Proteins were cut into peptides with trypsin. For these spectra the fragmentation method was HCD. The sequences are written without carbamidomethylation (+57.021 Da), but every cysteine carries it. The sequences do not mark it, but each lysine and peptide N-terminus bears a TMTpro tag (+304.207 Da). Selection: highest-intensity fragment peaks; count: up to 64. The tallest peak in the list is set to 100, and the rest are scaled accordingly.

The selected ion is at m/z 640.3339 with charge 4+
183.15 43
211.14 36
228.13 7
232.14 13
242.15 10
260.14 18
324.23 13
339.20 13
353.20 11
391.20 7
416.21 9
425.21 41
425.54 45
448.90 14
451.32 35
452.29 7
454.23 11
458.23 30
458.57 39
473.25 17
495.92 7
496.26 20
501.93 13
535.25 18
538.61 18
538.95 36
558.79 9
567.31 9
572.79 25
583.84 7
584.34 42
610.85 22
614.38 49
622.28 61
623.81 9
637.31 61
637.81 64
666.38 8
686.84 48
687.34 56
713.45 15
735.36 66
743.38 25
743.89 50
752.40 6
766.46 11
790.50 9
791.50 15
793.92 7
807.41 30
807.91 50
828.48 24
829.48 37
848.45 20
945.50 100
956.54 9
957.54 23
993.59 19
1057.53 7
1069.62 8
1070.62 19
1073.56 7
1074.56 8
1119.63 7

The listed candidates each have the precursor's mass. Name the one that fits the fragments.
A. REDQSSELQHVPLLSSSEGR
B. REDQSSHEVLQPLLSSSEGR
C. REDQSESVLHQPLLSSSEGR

Answer B: REDQSSHEVLQPLLSSSEGR. b and y ions with a match: 10 for A, 18 for B and 13 for C.

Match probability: 99%
Peaks accounted for: {"y2": 232.14, "PLL internal": 324.23, "LQP internal": 339.20, "b3^2": 353.20, "y8-NH3^2": 416.21, "b8^3": 425.21, "b8^3+i": 425.54, "LQPL internal": 452.29, "b9^3": 458.23, "b9^3+i": 458.57, "y9^2": 473.25, "b10^3": 495.92, "y5": 535.25, "b11^3": 538.61, "b7^2": 572.79, "y6": 622.28, "b8^2": 637.31, "b8^2+i": 637.81, "b9^2": 686.84, "b9^2+i": 687.34, "y7": 735.36, "b10^2": 743.38, "b11^2": 807.41, "b11^2+i": 807.91, "y8": 848.45, "y9": 945.50, "y10": 1073.56, "y10+i": 1074.56}